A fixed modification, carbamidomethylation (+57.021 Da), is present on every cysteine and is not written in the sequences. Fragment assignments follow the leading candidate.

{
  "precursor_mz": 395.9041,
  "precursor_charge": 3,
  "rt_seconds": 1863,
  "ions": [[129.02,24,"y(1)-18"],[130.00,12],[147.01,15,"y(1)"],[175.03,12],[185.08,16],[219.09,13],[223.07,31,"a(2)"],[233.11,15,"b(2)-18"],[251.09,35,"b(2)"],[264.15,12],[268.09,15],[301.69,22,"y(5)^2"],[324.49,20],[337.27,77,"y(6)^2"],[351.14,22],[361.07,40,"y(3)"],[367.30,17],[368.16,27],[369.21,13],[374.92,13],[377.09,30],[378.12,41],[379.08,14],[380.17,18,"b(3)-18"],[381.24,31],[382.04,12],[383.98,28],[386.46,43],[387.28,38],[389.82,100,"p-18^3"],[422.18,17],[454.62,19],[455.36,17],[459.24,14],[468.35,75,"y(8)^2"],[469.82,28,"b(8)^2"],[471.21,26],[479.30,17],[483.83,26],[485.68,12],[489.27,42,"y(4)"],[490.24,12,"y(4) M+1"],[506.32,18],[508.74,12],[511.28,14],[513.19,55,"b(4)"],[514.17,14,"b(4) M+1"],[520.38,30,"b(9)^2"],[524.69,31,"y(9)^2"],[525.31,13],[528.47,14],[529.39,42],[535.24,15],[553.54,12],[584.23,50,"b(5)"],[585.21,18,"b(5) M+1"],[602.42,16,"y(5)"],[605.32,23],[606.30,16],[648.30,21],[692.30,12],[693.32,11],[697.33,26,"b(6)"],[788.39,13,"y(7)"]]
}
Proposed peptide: HIFN(deam)AIKITK - very strong
Modified residues: deamidation on N4; Precursor error: -1.1 ppm; Matched intensity: 50%; Cleavages seen: 9 of 9; Measured neutral mass: 1184.690 Da

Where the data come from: The sample: run type: standard; material: synthetic tryptic peptide pool. The fragmentation method was CID, and the measurements were made on Orbitrap Fusion ETD. Fragment m/z values are accurate only to about 0.5. Material: synthetic peptides.